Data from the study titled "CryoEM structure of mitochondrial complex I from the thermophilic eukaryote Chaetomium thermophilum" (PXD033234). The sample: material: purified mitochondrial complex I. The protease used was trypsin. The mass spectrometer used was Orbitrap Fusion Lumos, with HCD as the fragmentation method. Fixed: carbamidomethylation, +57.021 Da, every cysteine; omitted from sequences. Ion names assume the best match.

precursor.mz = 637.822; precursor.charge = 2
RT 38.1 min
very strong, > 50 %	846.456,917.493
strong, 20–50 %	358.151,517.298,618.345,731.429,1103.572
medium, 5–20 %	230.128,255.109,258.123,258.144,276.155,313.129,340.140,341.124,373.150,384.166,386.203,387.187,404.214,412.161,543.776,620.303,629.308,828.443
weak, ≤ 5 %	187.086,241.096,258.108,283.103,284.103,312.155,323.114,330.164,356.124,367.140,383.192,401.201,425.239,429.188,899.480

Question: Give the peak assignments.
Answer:
276.155,y2+
404.214,y3+
517.298,y4+
618.345,y5+
731.429,y6+
846.456,y7+
917.493,y8+
1103.572,y9+
358.151,b3+
429.188,b4+
258.144,y2-H2O+
386.203,y3-H2O+
387.187,y3-NH3+
828.443,y7-H2O+
899.480,y8-H2O+
543.776,y9-NH3++
340.140,b3-H2O+
341.124,b3-NH3+
412.161,b4-NH3+
629.308,parent-NH3++
230.128,int. WA-CO
258.108,int. QE
258.123,int. WA
312.155,int. DLT-H2O
330.164,int. DLT
373.150,int. WAD
401.201,int. ADLT

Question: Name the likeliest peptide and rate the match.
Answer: GNWADLTLQEK, probability 99%

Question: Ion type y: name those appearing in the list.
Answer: y2, y3, y4, y5, y6, y7, y8 and y9.

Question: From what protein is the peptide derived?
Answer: Cytochrome c oxidase polypeptide V (CTHT_0001220, G0RZ05, Chaetomium thermophilum), residues 61 to 71.

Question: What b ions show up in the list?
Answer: b3 and b4.

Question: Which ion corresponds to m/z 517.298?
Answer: The peak at m/z 517.298 belongs to y4+, i.e. the last 4 residues (LQEK), charge 1+.